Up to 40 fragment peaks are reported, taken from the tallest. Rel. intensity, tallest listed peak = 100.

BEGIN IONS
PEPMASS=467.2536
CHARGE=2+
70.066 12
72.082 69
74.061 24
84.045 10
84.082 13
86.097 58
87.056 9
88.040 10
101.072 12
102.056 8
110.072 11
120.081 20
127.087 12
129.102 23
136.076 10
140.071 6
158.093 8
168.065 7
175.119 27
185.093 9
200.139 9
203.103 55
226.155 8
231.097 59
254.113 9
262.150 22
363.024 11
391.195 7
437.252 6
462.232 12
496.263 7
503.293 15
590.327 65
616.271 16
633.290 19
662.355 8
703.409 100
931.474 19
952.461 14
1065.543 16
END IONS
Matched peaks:
y(1) +R: 175.119
y(4) +TVQ: 503.293
y(5) +S: 590.327
y(6) +L: 703.409
b(2) +TE: 231.097
y(1)-NH3: 158.093
a(1): 74.061
a(2): 203.103
Imm-V: 72.082
Imm-E-H2O: 84.045
Imm-L/I: 86.097
Imm-Q: 101.072
Imm-E: 102.056
Peptide call: TELSTVQR
Posterior probability: 0.99
Chemical formula: C38H68N12O15 | Theoretical neutral mass: 932.4927 Da | Precursor mass error: -0.1 ppm | Protein's organism: Pseudomonas aeruginosa | Observed mass: 932.493 Da | Order taken from the database: T1-E2, T5-Q7

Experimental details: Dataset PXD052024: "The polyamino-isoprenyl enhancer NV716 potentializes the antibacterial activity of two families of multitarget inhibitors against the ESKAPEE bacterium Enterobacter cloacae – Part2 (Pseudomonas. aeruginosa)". This one is from Pseudomonas aeruginosa BWHPSA046. Conditions of this sample: strain: PAO1; material: total cell lysate; extract: streptavidin enrichment of desthiobiotin-clicked proteins. Protease: trypsin. The instrument was Q Exactive Plus. Peaks come from MaxQuant's processed lists, in which most multiply charged fragments are given as 1+.